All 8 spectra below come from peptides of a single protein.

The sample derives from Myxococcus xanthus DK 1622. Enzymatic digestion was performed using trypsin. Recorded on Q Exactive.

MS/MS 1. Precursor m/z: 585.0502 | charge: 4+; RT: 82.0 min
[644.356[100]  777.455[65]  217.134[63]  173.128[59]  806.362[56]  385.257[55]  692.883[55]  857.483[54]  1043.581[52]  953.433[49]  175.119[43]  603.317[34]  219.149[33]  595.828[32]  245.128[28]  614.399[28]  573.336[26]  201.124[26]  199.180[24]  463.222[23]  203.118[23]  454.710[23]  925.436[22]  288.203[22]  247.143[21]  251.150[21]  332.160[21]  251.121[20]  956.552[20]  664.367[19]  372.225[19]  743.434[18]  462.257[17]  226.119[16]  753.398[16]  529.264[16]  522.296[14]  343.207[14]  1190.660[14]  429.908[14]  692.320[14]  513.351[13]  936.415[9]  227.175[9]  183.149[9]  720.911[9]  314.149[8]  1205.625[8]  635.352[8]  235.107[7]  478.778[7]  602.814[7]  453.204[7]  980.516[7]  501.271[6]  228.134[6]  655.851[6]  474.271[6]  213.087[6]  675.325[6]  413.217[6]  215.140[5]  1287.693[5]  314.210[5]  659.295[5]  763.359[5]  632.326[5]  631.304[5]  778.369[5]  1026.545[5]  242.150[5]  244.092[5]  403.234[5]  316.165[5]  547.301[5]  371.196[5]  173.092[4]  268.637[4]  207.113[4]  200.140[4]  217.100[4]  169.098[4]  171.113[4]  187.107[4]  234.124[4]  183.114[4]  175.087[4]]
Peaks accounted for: 175.119 = y1; 288.203 = y2; 385.257 = y3; 513.351 = y4; 614.399 = y5; 743.434 = y6; 372.225 = y6²⁺; 857.483 = y7; 956.552 = y8; 478.778 = y8²⁺; 1043.581 = y9; 522.296 = y9²⁺; 1190.660 = y10; 595.828 = y10²⁺; 1287.693 = y11; 644.356 = y11²⁺; 429.908 = y11³⁺; 692.883 = y12²⁺; 462.257 = y12³⁺; 529.264 = b4; 692.320 = b5; 806.362 = b6; 953.433 = b7; 1026.545 = y9-NH3; 635.352 = y11-H2O²⁺; 936.415 = b7-NH3; 251.121 = a2; 778.369 = a6; 925.436 = a7; 169.098 = int. SV-H2O; 187.107 = int. SV; 207.113 = int. FS-CO; 217.134 = int. FP-CO; 235.107 = int. FS; 244.092 = int. NE; 245.128 = int. FP; 251.150 = int. LH; 314.149 = int. PFS-H2O; 332.160 = int. PFS
Candidates: {"FMLHYNFPPFSVNETKPLR": "99%"}

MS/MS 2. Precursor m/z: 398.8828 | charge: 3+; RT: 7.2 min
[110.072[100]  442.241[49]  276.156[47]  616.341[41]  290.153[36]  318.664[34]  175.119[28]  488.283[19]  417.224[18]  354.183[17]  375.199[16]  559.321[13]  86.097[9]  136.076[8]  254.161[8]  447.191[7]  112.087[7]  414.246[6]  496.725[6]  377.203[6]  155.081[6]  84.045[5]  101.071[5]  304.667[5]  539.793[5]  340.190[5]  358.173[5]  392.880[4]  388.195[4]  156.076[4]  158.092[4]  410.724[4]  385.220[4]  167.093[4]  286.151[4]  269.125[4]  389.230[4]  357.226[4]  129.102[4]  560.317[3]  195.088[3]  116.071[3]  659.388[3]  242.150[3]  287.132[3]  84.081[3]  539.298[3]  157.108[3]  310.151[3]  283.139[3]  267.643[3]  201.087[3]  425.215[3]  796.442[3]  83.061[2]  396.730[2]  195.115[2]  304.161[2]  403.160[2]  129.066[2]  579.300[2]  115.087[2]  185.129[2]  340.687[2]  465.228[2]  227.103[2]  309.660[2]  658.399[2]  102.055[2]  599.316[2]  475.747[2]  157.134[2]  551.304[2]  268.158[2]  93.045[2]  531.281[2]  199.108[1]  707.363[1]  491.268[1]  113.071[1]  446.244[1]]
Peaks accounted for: 175.119 = y1; 304.161 = y2; 375.199 = y3; 488.283 = y4; 559.321 = y5; 616.341 = y6; 377.203 = y7²⁺; 286.151 = b2; 385.220 = b3; 442.241 = b4; 579.300 = b5; 290.153 = b5²⁺; 318.664 = b6²⁺; 707.363 = b7; 354.183 = b7²⁺; 410.724 = b8²⁺; 446.244 = b9²⁺; 157.108 = y1-H2O; 158.092 = y1-NH3; 287.132 = y2-NH3; 358.173 = y3-NH3; 599.316 = y6-NH3; 269.125 = b2-NH3; 425.215 = b4-NH3; 309.660 = b6-H2O²⁺; 310.151 = b6-NH3²⁺; 357.226 = a3; 414.246 = a4; 551.304 = a5; 392.880 = parent-H2O³⁺; 101.071 = int. GA-CO; 129.066 = int. GA; 157.134 = int. AL-CO; 167.093 = int. GH-CO; 185.129 = int. AL; 195.088 = int. GH; 201.087 = int. AE; 242.150 = int. GAL; 84.045 = imm. E-H2O; 86.097 = imm. L/I; 102.055 = imm. E; 110.072 = imm. H; 112.087 = imm. R-NH3
Candidates: {"REVGHGALAER": "99%"}

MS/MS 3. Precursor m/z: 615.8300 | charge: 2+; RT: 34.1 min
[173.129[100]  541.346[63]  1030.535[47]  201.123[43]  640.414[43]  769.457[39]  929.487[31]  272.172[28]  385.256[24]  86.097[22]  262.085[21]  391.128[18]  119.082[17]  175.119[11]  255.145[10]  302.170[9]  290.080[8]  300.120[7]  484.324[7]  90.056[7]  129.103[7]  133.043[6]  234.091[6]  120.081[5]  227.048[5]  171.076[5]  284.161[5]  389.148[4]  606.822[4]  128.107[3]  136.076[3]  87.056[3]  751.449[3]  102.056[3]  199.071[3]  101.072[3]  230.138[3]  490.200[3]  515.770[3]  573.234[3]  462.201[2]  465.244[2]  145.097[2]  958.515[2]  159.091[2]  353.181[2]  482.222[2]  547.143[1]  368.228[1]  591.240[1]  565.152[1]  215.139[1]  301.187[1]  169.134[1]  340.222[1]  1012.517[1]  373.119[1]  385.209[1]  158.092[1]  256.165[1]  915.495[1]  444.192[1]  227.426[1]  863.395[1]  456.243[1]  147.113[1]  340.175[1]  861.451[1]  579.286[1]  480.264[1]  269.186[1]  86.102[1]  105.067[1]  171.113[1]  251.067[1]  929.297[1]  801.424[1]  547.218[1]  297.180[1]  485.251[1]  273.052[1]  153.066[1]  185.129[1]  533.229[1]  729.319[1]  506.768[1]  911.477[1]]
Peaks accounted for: 175.119 = y1; 272.172 = y2; 385.256 = y3; 484.324 = y4; 541.346 = y5; 640.414 = y6; 769.457 = y7; 929.487 = y8; 465.244 = y8²⁺; 1030.535 = y9; 515.770 = y9²⁺; 201.123 = b2; 302.170 = b3; 462.201 = b4; 591.240 = b5; 158.092 = y1-NH3; 255.145 = y2-NH3; 368.228 = y3-NH3; 751.449 = y7-H2O; 911.477 = y8-H2O; 456.243 = y8-H2O²⁺; 1012.517 = y9-H2O; 506.768 = y9-H2O²⁺; 284.161 = b3-H2O; 444.192 = b4-H2O; 573.234 = b5-H2O; 729.319 = b7-H2O; 173.129 = a2; 606.822 = parent-H2O²⁺; 215.139 = int. IT; 234.091 = int. TC(+57.02)-CO; 256.165 = int. VGV; 262.085 = int. TC(+57.02); 290.080 = int. C(+57.02)E; 373.119 = int. TC(+57.02)E-H2O; 385.209 = int. EVGV; 389.148 = int. C(+57.02)EV; 391.128 = int. TC(+57.02)E; 490.200 = int. TC(+57.02)EV; 86.097 = imm. L/I; 102.056 = imm. E; 133.043 = imm. C(cam)
Candidates: {"SITC(+57.02)EVGVLPR": "99%"}

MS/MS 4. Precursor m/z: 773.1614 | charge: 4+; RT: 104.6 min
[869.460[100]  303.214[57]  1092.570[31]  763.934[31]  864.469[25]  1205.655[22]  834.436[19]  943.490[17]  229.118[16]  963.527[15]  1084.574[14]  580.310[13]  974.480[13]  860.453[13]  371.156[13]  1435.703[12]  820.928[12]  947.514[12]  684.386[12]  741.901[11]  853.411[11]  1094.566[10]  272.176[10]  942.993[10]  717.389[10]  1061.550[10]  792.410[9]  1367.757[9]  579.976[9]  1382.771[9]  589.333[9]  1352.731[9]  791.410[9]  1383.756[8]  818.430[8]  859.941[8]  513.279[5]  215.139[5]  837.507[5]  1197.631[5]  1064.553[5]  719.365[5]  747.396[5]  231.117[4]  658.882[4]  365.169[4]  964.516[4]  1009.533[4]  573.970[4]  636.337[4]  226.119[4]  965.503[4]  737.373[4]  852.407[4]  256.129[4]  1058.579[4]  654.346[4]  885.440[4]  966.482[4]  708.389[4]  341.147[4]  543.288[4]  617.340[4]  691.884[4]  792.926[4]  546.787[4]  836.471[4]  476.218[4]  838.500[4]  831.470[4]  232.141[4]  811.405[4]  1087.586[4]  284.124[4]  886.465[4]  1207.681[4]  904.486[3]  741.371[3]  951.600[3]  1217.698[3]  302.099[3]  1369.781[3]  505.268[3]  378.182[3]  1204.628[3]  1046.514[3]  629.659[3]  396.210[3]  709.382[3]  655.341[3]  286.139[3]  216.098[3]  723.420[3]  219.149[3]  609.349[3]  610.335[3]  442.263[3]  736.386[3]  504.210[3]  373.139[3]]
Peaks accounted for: 303.214 = y2; 505.268 = y4; 747.396 = y6; 834.436 = y7; 947.514 = y8; 1084.574 = y9; 1367.757 = y12; 684.386 = y12²⁺; 741.901 = y13²⁺; 792.410 = y14²⁺; 820.928 = y15²⁺; 869.460 = y16²⁺; 579.976 = y16³⁺; 942.993 = y17²⁺; 442.263 = b4; 589.333 = b5; 717.389 = b7; 864.469 = b8; 963.527 = b9; 1092.570 = b10; 546.787 = b10²⁺; 1205.655 = b11; 1352.731 = b12; 860.453 = y16-H2O²⁺; 229.118 = int. VE; 256.129 = int. PGT; 286.139 = int. DGL; 371.156 = int. PGTD; 580.310 = y16³⁺ 13C; 943.490 = y17²⁺ 13C
Candidates: {"KIAEFGAFVELFPGTDGLIHISELSDKR": "99%"}

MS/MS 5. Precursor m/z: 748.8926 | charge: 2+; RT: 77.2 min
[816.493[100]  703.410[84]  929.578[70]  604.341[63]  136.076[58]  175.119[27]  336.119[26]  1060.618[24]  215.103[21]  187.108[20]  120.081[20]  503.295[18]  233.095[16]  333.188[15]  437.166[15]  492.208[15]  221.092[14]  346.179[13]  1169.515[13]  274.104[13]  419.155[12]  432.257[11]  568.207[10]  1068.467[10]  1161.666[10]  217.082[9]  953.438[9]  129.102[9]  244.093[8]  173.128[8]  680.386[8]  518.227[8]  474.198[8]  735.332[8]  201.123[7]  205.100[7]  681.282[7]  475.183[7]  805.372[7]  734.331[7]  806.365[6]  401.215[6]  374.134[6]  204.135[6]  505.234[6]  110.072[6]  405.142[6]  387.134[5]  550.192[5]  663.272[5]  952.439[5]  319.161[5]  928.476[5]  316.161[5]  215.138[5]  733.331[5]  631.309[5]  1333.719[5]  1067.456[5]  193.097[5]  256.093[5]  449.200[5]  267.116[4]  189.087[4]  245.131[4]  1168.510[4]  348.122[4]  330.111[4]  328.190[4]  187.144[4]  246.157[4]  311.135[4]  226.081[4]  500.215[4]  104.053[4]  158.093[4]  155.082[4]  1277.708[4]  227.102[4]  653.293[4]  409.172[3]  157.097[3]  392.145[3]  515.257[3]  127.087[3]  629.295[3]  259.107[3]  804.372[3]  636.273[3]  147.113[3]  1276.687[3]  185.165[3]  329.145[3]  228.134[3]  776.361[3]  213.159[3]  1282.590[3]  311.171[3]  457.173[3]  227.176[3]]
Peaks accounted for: 175.119 = y1; 246.157 = y2; 333.188 = y3; 432.257 = y4; 503.295 = y5; 604.341 = y6; 703.410 = y7; 816.493 = y8; 929.578 = y9; 1060.618 = y10; 1161.666 = y11; 1276.687 = y12; 1333.719 = y13; 221.092 = b2; 336.119 = b3; 437.166 = b4; 568.207 = b5; 158.093 = y1-NH3; 316.161 = y3-NH3; 419.155 = b4-H2O; 550.192 = b5-H2O; 776.361 = b7-H2O; 193.097 = a2; 409.172 = a4; 173.128 = int. VT-CO; 185.165 = int. LV-CO; 187.108 = int. VS; 189.087 = int. DT-CO; 201.123 = int. VT; 205.100 = int. TM-CO; 213.159 = int. LV; 217.082 = int. DT; 227.176 = int. LL; 233.095 = int. TM; 245.131 = int. ML; 256.093 = int. GDT-H2O; 274.104 = int. GDT; 330.111 = int. DTM-H2O; 346.179 = int. TML; 348.122 = int. DTM; 405.142 = int. GDTM; 104.053 = imm. M; 136.076 = imm. Y
Candidates: {"YGDTMLLVTAVSAR": "99%"}
Probable second peptide in the scan: DVLTDFASMNPER, charge 2, m/z 747.85; its peaks: 215.103 = b2; 401.215 = y3; 515.257 = y4; 733.331 = y6; 804.372 = y7

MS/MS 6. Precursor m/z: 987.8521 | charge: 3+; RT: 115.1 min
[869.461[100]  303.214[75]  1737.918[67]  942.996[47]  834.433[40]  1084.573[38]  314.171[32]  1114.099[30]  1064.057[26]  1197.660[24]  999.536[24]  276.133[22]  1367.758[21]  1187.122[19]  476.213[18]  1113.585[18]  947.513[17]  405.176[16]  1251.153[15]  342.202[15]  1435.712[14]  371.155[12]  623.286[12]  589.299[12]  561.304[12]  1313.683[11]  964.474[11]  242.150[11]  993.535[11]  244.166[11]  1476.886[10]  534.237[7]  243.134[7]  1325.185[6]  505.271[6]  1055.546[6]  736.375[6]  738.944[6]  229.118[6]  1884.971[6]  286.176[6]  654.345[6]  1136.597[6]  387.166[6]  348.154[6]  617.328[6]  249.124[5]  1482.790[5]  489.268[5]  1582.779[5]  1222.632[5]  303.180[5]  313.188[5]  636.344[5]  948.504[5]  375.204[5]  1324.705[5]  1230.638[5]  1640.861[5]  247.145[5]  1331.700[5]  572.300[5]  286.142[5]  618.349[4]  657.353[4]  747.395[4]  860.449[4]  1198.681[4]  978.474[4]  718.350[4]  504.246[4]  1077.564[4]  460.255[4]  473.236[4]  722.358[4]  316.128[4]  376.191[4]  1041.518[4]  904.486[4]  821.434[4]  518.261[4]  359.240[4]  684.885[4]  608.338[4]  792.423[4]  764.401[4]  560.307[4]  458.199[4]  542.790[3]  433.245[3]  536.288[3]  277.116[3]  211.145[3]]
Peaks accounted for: 303.214 = y2; 505.271 = y4; 618.349 = y5; 747.395 = y6; 834.433 = y7; 947.513 = y8; 1084.573 = y9; 542.790 = y9²⁺; 1197.660 = y10; 1367.758 = y12; 1482.790 = y13; 792.423 = y14²⁺; 1640.861 = y15; 1737.918 = y16; 869.461 = y16²⁺; 1884.971 = y17; 942.996 = y17²⁺; 999.536 = y18²⁺; 1064.057 = y19²⁺; 1113.585 = y20²⁺; 1187.122 = y21²⁺; 1222.632 = y22²⁺; 1251.153 = y23²⁺; 1324.705 = y24²⁺; 314.171 = b3; 518.261 = b5; 589.299 = b6; 736.375 = b7; 964.474 = b9; 1077.564 = b10; 860.449 = y16-H2O²⁺; 718.350 = b7-H2O; 1055.546 = b20-H2O²⁺; 286.176 = a3; 561.304 = a6; 229.118 = int. VE; 243.134 = int. EL; 247.145 = int. FV; 249.124 = int. EF-CO; 276.133 = int. FGA; 277.116 = int. EF; 286.142 = int. DGL; 342.202 = int. VEL; 348.154 = int. AEF; 371.155 = int. PGTD; 375.204 = int. GAFV; 405.176 = int. AEFG; 489.268 = int. FVEL
Candidates: {"IAEFGAFVELFPGTDGLIHISELSDKR": "99%"}

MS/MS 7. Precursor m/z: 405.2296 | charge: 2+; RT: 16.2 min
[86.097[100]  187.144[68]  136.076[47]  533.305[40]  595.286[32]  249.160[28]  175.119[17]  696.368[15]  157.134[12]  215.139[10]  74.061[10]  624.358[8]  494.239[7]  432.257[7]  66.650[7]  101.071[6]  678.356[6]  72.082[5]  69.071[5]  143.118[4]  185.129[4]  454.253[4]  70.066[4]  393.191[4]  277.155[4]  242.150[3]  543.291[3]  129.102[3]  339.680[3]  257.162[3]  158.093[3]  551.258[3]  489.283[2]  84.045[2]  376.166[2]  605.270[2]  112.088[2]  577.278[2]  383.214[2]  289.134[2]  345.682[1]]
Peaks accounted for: 175.119 = y1; 432.257 = y4; 533.305 = y5; 696.368 = y6; 277.155 = b2; 158.093 = y1-NH3; 257.162 = y2-NH3; 678.356 = y6-H2O; 339.680 = y6-H2O²⁺; 249.160 = a2; 72.082 = imm. V; 74.061 = imm. T; 86.097 = imm. L/I; 112.088 = imm. R-NH3; 136.076 = imm. Y
Candidates: {"IYTGTVR": "98%"}
Probable second peptide in the scan: ALGLAAHR, charge 2, m/z 404.74; its peaks: 185.129 = b2; 242.150 = b3; 383.214 = y3; 454.253 = y4; 624.358 = y6

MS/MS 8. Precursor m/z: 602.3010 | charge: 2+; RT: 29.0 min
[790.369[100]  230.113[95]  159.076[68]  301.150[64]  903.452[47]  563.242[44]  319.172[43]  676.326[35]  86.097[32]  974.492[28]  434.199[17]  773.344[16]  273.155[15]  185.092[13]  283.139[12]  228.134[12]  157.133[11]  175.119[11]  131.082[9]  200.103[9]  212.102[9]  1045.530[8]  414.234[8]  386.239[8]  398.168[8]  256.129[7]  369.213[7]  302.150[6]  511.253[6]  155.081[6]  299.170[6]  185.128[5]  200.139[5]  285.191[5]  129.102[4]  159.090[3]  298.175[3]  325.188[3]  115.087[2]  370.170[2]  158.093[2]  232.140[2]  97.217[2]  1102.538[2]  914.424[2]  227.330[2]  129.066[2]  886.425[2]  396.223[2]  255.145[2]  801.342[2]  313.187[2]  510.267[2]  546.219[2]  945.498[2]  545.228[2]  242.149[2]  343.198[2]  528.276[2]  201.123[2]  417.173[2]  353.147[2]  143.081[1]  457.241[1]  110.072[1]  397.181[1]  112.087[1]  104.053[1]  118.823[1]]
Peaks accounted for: 175.119 = y1; 232.140 = y2; 319.172 = y3; 434.199 = y4; 563.242 = y5; 676.326 = y6; 790.369 = y7; 903.452 = y8; 974.492 = y9; 1045.530 = y10; 1102.538 = y11; 159.076 = b2; 230.113 = b3; 301.150 = b4; 414.234 = b5; 528.276 = b6; 158.093 = y1-NH3; 417.173 = y4-NH3; 545.228 = y5-H2O; 546.219 = y5-NH3; 773.344 = y7-NH3; 886.425 = y8-NH3; 212.102 = b3-H2O; 283.139 = b4-H2O; 396.223 = b5-H2O; 510.267 = b6-H2O; 511.253 = b6-NH3; 131.082 = a2; 273.155 = a4; 386.239 = a5; 115.087 = int. AA-CO; 129.066 = int. GA; 143.081 = int. AA; 157.133 = int. AI-CO; 185.128 = int. AI; 200.103 = int. GAA; 200.139 = int. IN-CO; 228.134 = int. IN; 299.170 = int. AIN; 313.187 = int. GAAI; 86.097 = imm. L/I; 112.087 = imm. R-NH3
Candidates: {"TGAAINIEDSGR": "99%"}

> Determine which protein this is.
Polyribonucleotide nucleotidyltransferase (pnp, Q1DAM1).

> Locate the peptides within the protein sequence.
YGDTMLLVTAVSAR (32-45), SITCEVGVLPR (326-336), FMLHYNFPPFSVNETKPLR (376-394), REVGHGALAER (399-409), TGAAINIEDSGR (583-594), IYTGTVR (624-630), KIAEFGAFVELFPGTDGLIHISELSDKR (631-658), IAEFGAFVELFPGTDGLIHISELSDKR (632-658).

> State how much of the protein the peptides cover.
Covered residues: 102/722 (14%).